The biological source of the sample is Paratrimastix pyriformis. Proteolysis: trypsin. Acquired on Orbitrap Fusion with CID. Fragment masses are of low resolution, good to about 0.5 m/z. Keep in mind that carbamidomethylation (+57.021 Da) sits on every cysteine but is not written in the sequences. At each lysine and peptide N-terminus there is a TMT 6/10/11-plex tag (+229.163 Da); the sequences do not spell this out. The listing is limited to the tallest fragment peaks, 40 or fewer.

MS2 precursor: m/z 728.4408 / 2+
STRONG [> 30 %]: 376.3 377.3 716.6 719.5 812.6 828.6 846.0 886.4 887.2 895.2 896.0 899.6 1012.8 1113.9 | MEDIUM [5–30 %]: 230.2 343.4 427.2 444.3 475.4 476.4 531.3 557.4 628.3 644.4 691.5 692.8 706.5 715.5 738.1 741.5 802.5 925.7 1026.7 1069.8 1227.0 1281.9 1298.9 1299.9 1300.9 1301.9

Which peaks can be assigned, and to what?
444.3 = y4, 557.4 = y5, 628.3 = y6, 741.5 = y7, 812.6 = y8, 925.7 = y9, 1026.7 = y10, 343.4 = b1, 531.3 = b3, 644.4 = b4, 715.5 = b5, 828.6 = b6, 899.6 = b7, 1012.8 = b8, 1069.8 = b9, 1281.9 = b11, 427.2 = y4-NH3, 719.5 = precursor-H2O²⁺

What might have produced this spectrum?
LSTIALALGPDR 0.99